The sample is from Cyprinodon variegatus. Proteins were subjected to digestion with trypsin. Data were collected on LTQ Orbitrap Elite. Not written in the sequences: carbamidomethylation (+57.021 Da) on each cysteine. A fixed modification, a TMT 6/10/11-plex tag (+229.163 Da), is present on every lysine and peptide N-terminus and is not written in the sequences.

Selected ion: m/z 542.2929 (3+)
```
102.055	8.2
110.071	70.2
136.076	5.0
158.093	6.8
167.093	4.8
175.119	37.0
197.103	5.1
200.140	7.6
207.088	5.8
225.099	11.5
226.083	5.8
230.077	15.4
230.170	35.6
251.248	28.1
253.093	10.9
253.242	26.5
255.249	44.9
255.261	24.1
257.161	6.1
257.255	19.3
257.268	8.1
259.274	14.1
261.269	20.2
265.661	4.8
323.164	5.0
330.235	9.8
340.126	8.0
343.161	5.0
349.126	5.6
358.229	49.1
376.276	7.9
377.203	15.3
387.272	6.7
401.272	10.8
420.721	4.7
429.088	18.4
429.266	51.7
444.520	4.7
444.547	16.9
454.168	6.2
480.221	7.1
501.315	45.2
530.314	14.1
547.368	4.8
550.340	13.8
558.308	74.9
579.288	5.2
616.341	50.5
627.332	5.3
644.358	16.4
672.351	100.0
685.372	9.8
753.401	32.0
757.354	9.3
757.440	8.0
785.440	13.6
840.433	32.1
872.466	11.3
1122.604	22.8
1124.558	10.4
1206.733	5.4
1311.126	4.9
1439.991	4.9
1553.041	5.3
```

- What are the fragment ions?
  175.119 -> y1 +R, 387.272 -> y3 +LV, 501.315 -> y4 +N, 616.341 -> y5 +D, 753.401 -> y6 +H, 377.203 -> y6^2, 840.433 -> y7 +S, 420.721 -> y7^2, 358.229 -> b1 +Q, 429.266 -> b2 +A, 558.308 -> b3 +E, 672.351 -> b4 +N, 785.440 -> b5 +L, 872.466 -> b6 +S, 1124.558 -> b8 +HD, 158.093 -> y1-NH3, 257.161 -> y2-NH3, 330.235 -> a1, 401.272 -> a2, 530.314 -> a3, 644.358 -> a4, 757.440 -> a5, 197.103 -> internal SH-CO, 207.088 -> internal SH-H2O, 225.099 -> internal SH, 230.077 -> internal DN, 253.093 -> internal HD, 340.126 -> internal SHD, 343.161 -> internal DNL, 454.168 -> internal SHDN, 480.221 -> internal HDNL, 102.055 -> imm. E, 110.071 -> imm. H, 230.170 -> intact tag

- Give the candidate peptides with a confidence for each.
  QAENLSHDNLVR, 0.99